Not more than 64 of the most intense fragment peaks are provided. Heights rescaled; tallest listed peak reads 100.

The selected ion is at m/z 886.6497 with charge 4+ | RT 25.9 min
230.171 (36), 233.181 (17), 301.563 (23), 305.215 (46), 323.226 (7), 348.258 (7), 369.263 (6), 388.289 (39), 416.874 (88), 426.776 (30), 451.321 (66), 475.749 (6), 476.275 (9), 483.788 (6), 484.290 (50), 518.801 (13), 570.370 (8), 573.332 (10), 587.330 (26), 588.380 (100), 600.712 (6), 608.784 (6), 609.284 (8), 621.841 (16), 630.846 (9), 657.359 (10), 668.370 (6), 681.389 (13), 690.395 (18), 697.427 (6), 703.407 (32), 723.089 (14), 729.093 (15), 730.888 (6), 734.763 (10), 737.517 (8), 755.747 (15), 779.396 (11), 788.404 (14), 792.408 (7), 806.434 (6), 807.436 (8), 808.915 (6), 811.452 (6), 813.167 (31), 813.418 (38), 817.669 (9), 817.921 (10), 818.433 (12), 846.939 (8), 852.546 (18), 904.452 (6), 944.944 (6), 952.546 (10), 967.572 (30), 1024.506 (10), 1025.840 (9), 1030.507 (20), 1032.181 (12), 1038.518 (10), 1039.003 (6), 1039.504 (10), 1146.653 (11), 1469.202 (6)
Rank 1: [+304.2071]-K[+304.2071]DDS[+79.9663]HS[+79.9663]AEDS[+79.9663]EDEK[+304.2071]DDHK[+304.2071] [95%]
Monoisotopic mass: 3542.5635 Da
Precursor error: +1.7 ppm
Matched intensity: 44%
Bond coverage: 8 of 17
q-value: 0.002
Protein's organism: Mus musculus
Precursor neutral mass: 3542.570 Da
Order not shown by the fragments: S4-D12, E13-K14
Ion assignments:
cleaved tag 305.215
b1++ 369.263
b2++ 426.776
y1 451.321
b3++ 484.290
b4-H3PO4++ 518.801
y2-H2O 570.370
b5-H3PO4++ 587.330
y2 588.380
y6-H2O++ 681.389
y6++ 690.395
y3 703.407
b1 737.517
int. DEK[+304.2071]D 792.408
y4 818.433
y9-H3PO4++ 846.939
b2 852.546
y10-H3PO4++ 904.452
b3 967.572

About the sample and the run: The sample was obtained from Mus musculus. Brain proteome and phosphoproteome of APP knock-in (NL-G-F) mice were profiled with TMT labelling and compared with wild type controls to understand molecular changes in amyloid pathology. Experimental condition: material: brain. Proteolysis: trypsin. Instrument and fragmentation method: Q Exactive HF, HCD.